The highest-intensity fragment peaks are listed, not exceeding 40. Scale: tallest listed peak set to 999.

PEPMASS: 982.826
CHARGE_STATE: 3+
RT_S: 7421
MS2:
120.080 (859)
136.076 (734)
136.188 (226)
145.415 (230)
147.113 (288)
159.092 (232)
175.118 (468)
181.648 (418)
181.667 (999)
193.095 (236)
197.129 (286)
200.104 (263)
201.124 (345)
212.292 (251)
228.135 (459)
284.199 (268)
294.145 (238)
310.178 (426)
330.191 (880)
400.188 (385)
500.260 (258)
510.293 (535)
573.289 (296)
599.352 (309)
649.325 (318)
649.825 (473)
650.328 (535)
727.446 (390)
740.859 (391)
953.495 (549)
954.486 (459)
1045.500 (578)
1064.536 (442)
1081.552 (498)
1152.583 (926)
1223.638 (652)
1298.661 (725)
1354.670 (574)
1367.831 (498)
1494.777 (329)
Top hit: ALTDVQGM[Oxidation]AAALTGYLMAAQQDVTSLYK, 0.90
Theoretical neutral mass: 2945.4514 Da
Neutral mass: 2945.456 Da
Peak assignments: y1 147.113, y2 310.178, y4 510.293, y8 953.495, y9 1081.552, y10 1152.583, y11 1223.638, y12 1354.670, b11 1045.500, y9-NH3 1064.536, immonium Y 136.076

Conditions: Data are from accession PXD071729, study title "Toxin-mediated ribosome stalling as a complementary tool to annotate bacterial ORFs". The specimen is from Mycobacterium tuberculosis H37Rv. Peptides were generated by digestion with trypsin. Instrument of acquisition: Orbitrap Eclipse.